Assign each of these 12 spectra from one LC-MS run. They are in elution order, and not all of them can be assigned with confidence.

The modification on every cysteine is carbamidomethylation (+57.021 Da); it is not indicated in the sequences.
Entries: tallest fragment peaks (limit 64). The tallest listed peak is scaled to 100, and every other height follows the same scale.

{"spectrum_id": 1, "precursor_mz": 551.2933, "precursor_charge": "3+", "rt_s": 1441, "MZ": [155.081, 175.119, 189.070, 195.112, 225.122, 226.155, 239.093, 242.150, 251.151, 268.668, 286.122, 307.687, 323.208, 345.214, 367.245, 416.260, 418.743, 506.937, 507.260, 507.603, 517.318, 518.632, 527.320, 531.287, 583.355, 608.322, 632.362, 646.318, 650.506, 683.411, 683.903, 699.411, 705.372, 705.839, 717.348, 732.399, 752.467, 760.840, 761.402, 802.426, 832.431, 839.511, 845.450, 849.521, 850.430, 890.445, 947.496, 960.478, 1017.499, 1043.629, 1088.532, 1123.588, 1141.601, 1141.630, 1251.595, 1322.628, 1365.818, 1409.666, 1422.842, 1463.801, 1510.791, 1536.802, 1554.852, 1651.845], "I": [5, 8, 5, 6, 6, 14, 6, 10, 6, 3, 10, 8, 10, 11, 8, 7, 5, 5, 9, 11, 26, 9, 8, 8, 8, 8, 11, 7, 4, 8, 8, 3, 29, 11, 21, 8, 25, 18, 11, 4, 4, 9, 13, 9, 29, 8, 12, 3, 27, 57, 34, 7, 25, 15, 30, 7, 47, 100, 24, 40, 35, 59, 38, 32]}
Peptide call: MGPPKPPPPKVT[Phospho]PTK
Est. probability: 0.98
Modifications: phosphorylation on T12
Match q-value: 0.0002
Observed mass: 1650.858 Da
Labelled peaks: 345.214: y3+; 850.430: y7+; 947.496: y8+; 1141.601: y10+; 1463.801: y13+; 732.399: y13++; 189.070: b2+; 286.122: b3+; 608.322: b6+; 705.372: b7+; 802.426: b8+; 527.320: y5-H3PO4+; 752.467: y7-H3PO4+; 832.431: y7-H2O+; 849.521: y8-H3PO4+; 1043.629: y10-H3PO4+; 1123.588: y10-H2O+; 1365.818: y13-H3PO4+; 683.411: y13-H3PO4++; 1422.842: y14-H3PO4+; 518.632: prec-H3PO4+++; 323.208: internal PPK

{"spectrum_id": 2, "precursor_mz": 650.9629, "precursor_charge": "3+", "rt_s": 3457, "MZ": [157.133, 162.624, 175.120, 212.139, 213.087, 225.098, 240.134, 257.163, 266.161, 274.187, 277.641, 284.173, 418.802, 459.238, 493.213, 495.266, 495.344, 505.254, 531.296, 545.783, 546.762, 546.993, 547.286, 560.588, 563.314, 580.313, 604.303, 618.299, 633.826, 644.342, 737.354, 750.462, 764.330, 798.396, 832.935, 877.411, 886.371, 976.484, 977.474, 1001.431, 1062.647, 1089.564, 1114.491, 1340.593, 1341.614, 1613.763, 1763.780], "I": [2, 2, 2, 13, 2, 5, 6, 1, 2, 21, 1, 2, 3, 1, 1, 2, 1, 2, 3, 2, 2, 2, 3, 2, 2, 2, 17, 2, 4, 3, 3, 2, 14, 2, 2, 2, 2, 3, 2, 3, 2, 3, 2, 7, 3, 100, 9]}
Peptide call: GS[Phospho]LPSRPSPDLCGSADVR
Est. probability: 0.45
Alternative assignments: GSLPSRPS[Phospho]PDLCGSADVR (0.30); GSLPS[Phospho]RPSPDLCGSADVR (0.10)
Observed mass: 1949.867 Da
Labelled peaks under the best match: 175.120: y1+; 274.187: y2+; 547.286: y5+; 604.303: y6+; 764.330: y7+; 877.411: y8+; 1613.763: y15+; 257.163: y2-NH3+; 798.396: y15-H2O++; 240.134: b3-H3PO4+; 580.313: b6-H3PO4+; 976.484: b10-H3PO4+; 1089.564: b11-H3PO4+; 618.299: prec-H3PO4+++; 213.087: internal PD

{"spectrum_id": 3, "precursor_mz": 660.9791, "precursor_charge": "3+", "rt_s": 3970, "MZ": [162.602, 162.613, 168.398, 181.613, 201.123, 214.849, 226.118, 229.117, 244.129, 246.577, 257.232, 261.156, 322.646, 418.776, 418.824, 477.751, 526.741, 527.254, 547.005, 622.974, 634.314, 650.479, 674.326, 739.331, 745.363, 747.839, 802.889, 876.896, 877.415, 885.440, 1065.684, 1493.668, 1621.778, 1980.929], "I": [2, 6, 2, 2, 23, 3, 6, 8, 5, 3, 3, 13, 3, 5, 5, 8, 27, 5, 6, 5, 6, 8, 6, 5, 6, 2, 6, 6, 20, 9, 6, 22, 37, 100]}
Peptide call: DLMKDAAEEEKSEMLNK
Est. probability: 0.90
Modifications: none
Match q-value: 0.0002
Observed mass: 1979.915 Da
Labelled peaks: 261.156: y2+; 634.314: y5+; 1493.668: y13+; 1621.778: y14+; 876.896: y15++; 229.117: b2+; 674.326: b6+; 745.363: b7+; 244.129: y2-NH3+; 802.889: y14-NH3++; 201.123: a2+; 1980.929: prec+

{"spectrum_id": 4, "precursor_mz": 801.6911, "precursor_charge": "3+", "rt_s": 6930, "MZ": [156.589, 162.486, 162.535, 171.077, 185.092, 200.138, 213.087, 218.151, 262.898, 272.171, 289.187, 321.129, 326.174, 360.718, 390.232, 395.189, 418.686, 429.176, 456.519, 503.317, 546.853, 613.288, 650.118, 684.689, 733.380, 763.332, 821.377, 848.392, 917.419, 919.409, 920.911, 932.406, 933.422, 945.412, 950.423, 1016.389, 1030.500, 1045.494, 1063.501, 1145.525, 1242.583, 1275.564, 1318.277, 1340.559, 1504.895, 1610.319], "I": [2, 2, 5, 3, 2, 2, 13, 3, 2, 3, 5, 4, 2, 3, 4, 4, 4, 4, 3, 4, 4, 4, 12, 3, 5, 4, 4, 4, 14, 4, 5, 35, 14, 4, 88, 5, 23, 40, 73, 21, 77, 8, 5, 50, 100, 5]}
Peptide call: ESFTVRDDIPDLS[Phospho]DDDITAAK
Est. probability: 0.99
Modifications: phosphorylation on S13
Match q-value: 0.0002
Observed mass: 2402.051 Da
Labelled peaks: 218.151: y2+; 289.187: y3+; 390.232: y4+; 503.317: y5+; 733.380: y7+; 848.392: y8+; 1340.559: y12+; 950.423: b8+; 1063.501: b9+; 1275.564: b11+; 200.138: y2-H2O+; 917.419: y9-H3PO4+; 1030.500: y10-H3PO4+; 1145.525: y11-H3PO4+; 1242.583: y12-H3PO4+; 932.406: b8-H2O+; 1045.494: b9-H2O+; 185.092: internal PD-CO; 213.087: internal PD

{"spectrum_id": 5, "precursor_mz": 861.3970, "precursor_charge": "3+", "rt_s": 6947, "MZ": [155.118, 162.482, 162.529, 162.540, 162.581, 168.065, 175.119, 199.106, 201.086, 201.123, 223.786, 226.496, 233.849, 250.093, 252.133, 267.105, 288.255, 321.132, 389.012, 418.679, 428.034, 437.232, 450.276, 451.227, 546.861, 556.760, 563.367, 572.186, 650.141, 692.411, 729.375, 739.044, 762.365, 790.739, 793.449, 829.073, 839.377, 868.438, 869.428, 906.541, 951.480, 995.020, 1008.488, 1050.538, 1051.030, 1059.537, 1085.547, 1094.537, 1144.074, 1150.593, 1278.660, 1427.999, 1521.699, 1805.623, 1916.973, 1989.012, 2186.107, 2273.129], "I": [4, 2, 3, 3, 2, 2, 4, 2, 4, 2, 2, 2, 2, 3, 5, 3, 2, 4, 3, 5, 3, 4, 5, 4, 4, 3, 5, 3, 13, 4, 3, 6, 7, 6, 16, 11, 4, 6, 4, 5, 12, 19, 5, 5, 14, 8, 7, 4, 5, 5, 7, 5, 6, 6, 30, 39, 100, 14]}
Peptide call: LSS[Phospho]QAS[Phospho]LEEAKQDELTEIFKR
Est. probability: 0.85
Alternative assignments: LS[Phospho]SQAS[Phospho]LEEAKQDELTEIFKR (0.10)
Modifications: phosphorylation on S3 and phosphorylation on S6
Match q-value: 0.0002
Observed mass: 2581.169 Da
Labelled peaks under the best match: 175.119: y1+; 450.276: y3+; 563.367: y4+; 692.411: y5+; 793.449: y6+; 906.541: y7+; 1150.593: y9+; 1278.660: y10+; 868.438: y14++; 1008.488: y16++; 201.123: b2+; 1989.012: y17-H3PO4+; 995.020: y17-H3PO4++

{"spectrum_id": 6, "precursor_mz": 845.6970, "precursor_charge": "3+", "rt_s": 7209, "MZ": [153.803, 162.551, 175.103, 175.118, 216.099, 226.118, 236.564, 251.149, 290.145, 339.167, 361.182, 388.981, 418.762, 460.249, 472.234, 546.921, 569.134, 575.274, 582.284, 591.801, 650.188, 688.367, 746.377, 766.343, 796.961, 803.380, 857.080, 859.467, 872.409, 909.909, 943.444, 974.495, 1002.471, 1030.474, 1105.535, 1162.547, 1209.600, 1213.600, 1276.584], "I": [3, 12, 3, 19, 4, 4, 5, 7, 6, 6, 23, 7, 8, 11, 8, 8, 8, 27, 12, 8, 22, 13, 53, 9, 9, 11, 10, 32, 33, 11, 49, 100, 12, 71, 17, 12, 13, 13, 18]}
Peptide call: RSQSSSLLDMGNMSAS[Phospho]DLDVADR
Est. probability: 0.99
Modifications: phosphorylation on S16
Observed mass: 2534.069 Da
Labelled peaks: 175.118: y1+; 290.145: y2+; 361.182: y3+; 460.249: y4+; 575.274: y5+; 688.367: y6+; 803.380: y7+; 746.377: b7+; 859.467: b8+; 974.495: b9+; 1105.535: b10+; 1162.547: b11+; 1276.584: b12+; 872.409: y8-H3PO4+; 943.444: y9-H3PO4+; 472.234: y9-H3PO4++; 1030.474: y10-H3PO4+; 216.099: internal SQ

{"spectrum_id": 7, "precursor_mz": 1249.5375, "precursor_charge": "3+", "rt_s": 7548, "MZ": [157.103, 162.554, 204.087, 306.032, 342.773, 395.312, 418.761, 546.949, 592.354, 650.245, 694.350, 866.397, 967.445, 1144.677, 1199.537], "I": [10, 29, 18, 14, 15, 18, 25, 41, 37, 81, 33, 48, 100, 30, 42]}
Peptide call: HKLNVPET[Phospho]MTEVLDVSDEEGEDTMTGDGGEYLR
Est. probability: 0.20
Alternative assignments: HKLNVPETMT[Phospho]EVLDVSDEEGEDTMTGDGGEYLR (0.20); HKLNVPETMTEVLDVS[Phospho]DEEGEDTMTGDGGEYLR (0.20); anything else (0.40)
Observed mass: 3745.591 Da
Labelled peaks under the best match: 694.350: y6+; 866.397: y8+; 967.445: y9+; 1199.537: y11+; 592.354: b5+

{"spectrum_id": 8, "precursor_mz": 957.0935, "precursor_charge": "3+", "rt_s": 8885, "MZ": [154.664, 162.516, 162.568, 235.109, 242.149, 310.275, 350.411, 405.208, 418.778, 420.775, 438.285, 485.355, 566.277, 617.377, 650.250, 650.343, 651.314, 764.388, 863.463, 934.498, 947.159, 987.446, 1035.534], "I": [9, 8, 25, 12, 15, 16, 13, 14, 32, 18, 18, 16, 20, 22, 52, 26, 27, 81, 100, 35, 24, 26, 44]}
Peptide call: SSSFS[Phospho]PVHFDSVDFSQTAVLNNEFK
Est. probability: 0.30
Alternative assignments: SSS[Phospho]FSPVHFDSVDFSQTAVLNNEFK (0.05); SS[Phospho]SFSPVHFDSVDFSQTAVLNNEFK (0.05); S[Phospho]SSFSPVHFDSVDFSQTAVLNNEFK (0.05); anything else (0.55)
Observed mass: 2868.259 Da
Labelled peaks under the best match: 651.314: y5+; 764.388: y6+; 863.463: y7+; 934.498: y8+; 1035.534: y9+; 405.208: y3-H2O+; 235.109: internal SF

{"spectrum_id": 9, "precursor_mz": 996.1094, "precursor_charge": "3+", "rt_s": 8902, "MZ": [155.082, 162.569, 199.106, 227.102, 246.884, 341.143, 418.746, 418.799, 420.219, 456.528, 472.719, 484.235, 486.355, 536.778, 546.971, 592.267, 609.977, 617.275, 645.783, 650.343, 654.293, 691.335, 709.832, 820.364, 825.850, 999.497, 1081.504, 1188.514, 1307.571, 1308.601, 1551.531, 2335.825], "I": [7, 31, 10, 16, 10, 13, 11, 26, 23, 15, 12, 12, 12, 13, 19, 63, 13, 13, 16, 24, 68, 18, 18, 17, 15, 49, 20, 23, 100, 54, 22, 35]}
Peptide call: LTLS[Phospho]SDESALIEDGPAPENFEVGDGTSR
Est. probability: 0.30
Alternative assignments: LTLSS[Phospho]DESALIEDGPAPENFEVGDGTSR (0.25); LT[Phospho]LSSDESALIEDGPAPENFEVGDGTSR (0.20); LTLSSDES[Phospho]ALIEDGPAPENFEVGDGTSR (0.15)
Observed mass: 2985.306 Da
Labelled peaks under the best match: 420.219: y4+; 592.267: y6+; 691.335: y7+; 820.364: y8+; 484.235: y9++; 1081.504: y10+; 1307.571: y12+; 654.293: y12++; 645.783: y12-NH3++; 999.497: b10-H3PO4+; 155.082: internal GP; 199.106: internal PE-CO; 227.102: internal PE; 341.143: internal PEN

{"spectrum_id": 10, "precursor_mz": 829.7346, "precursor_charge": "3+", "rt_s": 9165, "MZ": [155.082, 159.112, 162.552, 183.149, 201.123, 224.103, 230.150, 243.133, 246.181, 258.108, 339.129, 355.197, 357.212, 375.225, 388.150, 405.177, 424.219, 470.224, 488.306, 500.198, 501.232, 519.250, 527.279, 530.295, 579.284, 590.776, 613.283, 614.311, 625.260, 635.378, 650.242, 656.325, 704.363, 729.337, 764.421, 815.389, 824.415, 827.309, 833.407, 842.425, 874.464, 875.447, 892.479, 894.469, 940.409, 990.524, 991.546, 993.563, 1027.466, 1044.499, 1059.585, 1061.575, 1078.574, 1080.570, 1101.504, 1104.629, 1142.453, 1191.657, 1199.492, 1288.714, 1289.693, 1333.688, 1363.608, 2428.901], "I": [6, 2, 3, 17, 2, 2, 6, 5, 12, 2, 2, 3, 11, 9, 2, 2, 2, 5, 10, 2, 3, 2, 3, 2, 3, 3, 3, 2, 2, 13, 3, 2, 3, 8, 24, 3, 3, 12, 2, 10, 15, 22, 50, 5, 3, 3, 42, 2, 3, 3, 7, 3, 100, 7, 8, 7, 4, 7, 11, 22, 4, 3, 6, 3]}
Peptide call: TKS[Phospho]LDSDLSDGPISVQEFLEVK
Est. probability: 0.95
Modifications: phosphorylation on S3
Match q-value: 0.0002
Observed mass: 2486.182 Da
Labelled peaks: 246.181: y2+; 375.225: y3+; 488.306: y4+; 635.378: y5+; 764.421: y6+; 892.479: y7+; 991.546: y8+; 1078.574: y9+; 1191.657: y10+; 1288.714: y11+; 230.150: b2+; 625.260: b5+; 827.309: b7+; 940.409: b8+; 1142.453: b10+; 1199.492: b11+; 357.212: y3-H2O+; 874.464: y7-H2O+; 875.447: y7-NH3+; 527.279: b5-H3PO4+; 614.311: b6-H3PO4+; 729.337: b7-H3PO4+; 842.425: b8-H3PO4+; 1044.499: b10-H3PO4+; 1101.504: b11-H3PO4+; 656.325: b13-H3PO4++; 155.082: internal GP; 201.123: internal LS; 243.133: internal LE; 258.108: internal QE; 355.197: internal GPIS; 405.177: internal QEF

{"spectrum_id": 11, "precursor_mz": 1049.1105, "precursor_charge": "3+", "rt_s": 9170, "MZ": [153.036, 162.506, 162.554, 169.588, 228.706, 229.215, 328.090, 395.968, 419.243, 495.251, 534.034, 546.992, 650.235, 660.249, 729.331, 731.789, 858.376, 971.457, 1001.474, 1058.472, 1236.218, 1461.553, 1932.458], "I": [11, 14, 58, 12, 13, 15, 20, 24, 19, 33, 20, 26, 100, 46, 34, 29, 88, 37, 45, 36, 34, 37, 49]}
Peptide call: AALGLHDS[Phospho]DDEDAALDIDEQIESM[Oxidation]FNSK
Est. probability: 0.60
Alternative assignments: anything else (0.40)
Observed mass: 3144.310 Da
Labelled peaks: 495.251: y4+; 729.331: y6+; 858.376: y7+; 971.457: y8+; 660.249: b12++; 1461.553: b14+

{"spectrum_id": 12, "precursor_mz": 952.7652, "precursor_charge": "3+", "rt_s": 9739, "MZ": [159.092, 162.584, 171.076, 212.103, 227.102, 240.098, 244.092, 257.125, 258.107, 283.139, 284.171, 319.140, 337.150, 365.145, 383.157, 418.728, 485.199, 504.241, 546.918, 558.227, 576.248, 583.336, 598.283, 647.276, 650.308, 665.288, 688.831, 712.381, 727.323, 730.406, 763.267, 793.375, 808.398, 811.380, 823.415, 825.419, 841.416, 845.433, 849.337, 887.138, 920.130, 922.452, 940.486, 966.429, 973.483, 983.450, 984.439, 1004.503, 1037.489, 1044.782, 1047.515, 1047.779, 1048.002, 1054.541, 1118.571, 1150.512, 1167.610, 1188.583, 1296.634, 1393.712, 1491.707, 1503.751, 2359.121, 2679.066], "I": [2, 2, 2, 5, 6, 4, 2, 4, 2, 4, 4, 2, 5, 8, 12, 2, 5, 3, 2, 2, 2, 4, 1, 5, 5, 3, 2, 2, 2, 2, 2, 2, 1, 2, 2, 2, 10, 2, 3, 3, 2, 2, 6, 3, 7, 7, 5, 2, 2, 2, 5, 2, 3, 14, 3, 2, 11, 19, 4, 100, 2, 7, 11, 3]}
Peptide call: [Gln->pyro-Glu]-QTST[Phospho]PNASDLEQQPEINVEEWLHK
Est. probability: 0.55
Alternative assignments: [Gln->pyro-Glu]-QTS[Phospho]TPNASDLEQQPEINVEEWLHK (0.20); [Gln->pyro-Glu]-QT[Phospho]STPNASDLEQQPEINVEEWLHK (0.20)
Observed mass: 2855.274 Da
Labelled peaks under the best match: 284.171: y2+; 583.336: y4+; 712.381: y5+; 841.416: y6+; 940.486: y7+; 1054.541: y8+; 1167.610: y9+; 1296.634: y10+; 1393.712: y11+; 825.419: y13++; 1047.515: y17++; 1188.583: y20++; 763.267: b7+; 823.415: y6-H2O+; 1037.489: y8-NH3+; 1503.751: y12-H2O+; 2359.121: y20-NH3+; 383.157: b4-H3PO4+; 665.288: b7-H3PO4+; 212.103: internal PN; 227.102: internal PE; 240.098: internal EQ-H2O; 257.125: internal QQ; 258.107: internal EQ; 283.139: internal PNA; 485.199: internal PNASD; 598.283: internal PNASDL; 159.092: Imm-W

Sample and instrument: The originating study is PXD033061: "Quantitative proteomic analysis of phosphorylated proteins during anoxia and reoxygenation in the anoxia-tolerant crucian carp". The sample originates from Carassius carassius. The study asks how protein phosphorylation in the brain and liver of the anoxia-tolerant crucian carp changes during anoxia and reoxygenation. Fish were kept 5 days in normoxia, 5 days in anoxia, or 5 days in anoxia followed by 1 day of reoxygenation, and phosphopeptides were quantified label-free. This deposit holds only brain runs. The sample: material: brain; extract: phosphopeptides (TiO2 enrichment). Digestion enzyme: trypsin. Instrument for these spectra: Q Exactive.